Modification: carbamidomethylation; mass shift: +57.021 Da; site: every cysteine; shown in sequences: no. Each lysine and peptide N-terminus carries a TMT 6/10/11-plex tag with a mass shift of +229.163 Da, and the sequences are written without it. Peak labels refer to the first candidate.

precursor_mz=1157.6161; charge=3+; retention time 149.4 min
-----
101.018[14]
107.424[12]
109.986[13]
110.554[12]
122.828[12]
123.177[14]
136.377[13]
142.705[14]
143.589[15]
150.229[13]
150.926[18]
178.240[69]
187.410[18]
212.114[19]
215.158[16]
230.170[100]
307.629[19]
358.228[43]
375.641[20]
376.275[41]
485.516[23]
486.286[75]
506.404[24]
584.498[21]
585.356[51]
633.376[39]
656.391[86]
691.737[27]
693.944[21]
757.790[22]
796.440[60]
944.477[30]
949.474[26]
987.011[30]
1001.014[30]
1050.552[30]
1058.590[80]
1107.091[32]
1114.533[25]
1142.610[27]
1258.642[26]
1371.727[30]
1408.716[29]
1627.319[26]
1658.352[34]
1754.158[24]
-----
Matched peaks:
376.275	y1
633.376	y3
796.440	y4
1258.642	y8
1371.727	y9
358.228	b1
486.286	b2
585.356	b3
656.391	b4
1114.533	b8
944.477	b13 2+
1001.014	b14 2+
1050.552	b15 2+
1107.091	b16 2+
1142.610	b17 2+
230.170	whole tag
Match: QQVAPMDDETGKELVLALYDYQEK, probability 99%
Modified residues: only the fixed ones | Elemental formula: C146[13C]12H251N32[15N]3O49S | Error: +0.2 ppm | Intensity explained: 51% | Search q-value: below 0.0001 | Observed mass: 3469.826 Da

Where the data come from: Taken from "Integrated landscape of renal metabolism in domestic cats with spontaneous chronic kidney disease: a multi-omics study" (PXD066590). The sample comes from Felis catus. enzyme=trypsin. Data acquired on Orbitrap Fusion Lumos.